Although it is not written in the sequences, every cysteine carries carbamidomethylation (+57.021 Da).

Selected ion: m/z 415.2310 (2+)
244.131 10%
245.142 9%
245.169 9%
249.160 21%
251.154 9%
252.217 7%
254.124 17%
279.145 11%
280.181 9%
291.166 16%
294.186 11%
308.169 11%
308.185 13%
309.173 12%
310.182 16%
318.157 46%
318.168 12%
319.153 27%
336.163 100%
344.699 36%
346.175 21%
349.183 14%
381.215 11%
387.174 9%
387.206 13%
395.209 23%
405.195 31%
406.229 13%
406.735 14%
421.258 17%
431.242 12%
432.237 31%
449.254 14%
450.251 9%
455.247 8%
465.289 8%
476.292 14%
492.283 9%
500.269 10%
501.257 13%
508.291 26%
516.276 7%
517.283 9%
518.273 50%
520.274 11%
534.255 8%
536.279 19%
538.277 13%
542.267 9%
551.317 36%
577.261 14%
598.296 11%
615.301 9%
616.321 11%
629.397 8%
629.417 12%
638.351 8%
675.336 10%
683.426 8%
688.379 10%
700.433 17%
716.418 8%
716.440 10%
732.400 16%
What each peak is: y2 at 294.19; y3 at 381.22; y5 at 551.32; y6 at 688.38; y6++ at 344.70; b2 at 279.15; b3 at 336.16; b4 at 449.25; b5 at 536.28; y4-H2O at 476.29; b3-H2O at 318.16; b4-H2O at 431.24; b5-H2O at 518.27; a2 at 251.15; a3 at 308.17; a4 at 421.26; a5 at 508.29; p-H2O++ at 406.23
What it could be: {"[Formyl]-IHGISFK": "45%", "[Formyl]-IHGLSFK": "45%"}

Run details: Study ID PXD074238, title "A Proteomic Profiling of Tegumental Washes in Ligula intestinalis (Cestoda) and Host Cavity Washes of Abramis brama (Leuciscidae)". Experimental condition: extract: PBS wash with protease inhibitors. The peptides come from proteins digested with trypsin. The measurements were made on timsTOF Pro.